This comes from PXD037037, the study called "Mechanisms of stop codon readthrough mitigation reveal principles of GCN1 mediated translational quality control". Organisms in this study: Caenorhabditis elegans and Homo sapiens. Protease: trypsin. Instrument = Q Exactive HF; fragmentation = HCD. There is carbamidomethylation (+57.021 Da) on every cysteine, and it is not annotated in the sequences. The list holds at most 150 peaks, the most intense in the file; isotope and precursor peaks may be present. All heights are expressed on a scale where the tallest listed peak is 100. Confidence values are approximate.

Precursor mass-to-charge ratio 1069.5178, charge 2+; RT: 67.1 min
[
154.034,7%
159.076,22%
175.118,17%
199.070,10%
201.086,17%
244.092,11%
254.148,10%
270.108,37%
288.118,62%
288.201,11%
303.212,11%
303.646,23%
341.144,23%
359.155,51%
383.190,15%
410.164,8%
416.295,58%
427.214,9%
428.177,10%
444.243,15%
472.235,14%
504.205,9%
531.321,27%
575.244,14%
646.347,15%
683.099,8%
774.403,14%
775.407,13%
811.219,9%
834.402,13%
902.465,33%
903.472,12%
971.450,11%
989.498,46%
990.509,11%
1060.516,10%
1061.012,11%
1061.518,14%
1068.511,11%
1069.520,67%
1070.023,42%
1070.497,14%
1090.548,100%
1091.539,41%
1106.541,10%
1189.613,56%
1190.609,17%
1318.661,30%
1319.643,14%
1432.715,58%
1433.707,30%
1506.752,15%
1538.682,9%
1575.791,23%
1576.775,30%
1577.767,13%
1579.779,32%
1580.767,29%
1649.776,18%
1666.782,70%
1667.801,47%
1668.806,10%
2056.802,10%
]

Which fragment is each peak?
| m/z | ion |
|---|---|
| 303.212 | y2 |
| 416.295 | y3 |
| 531.321 | y4 |
| 646.347 | y5 |
| 774.403 | y6 |
| 902.465 | y8 |
| 989.498 | y9 |
| 1090.548 | y10 |
| 1189.613 | y11 |
| 1318.661 | y12 |
| 1432.715 | y13 |
| 1579.779 | y14 |
| 1666.782 | y15 |
| 159.076 | b2 |
| 288.118 | b3 |
| 359.155 | b4 |
| 472.235 | b5 |
| 1649.776 | y15-NH3 |
| 270.108 | b3-H2O |
| 341.144 | b4-H2O |
| 444.243 | a5 |
| 1060.516 | prec-H2O 2+ |
| 1069.520 | prec 2+ |
| 201.086 | int(EA) |
| 244.092 | int(NE) |
| 775.407 | y6 M+1 |
| 903.472 | y8 M+1 |
| 990.509 | y9 M+1 |
| 1061.012 | prec-H2O 2+ M+1 |
| 1061.518 | prec-H2O 2+ M+2 |
| 1070.023 | prec 2+ M+1 |
| 1190.609 | y11 M+1 |
| 1433.707 | y13 M+1 |

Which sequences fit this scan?
ASEALSFNEVTSGAQDDLRK (confident)

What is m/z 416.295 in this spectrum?
For m/z 416.295, the assignment is y3: the last 3 residues (LRK), charge 1+.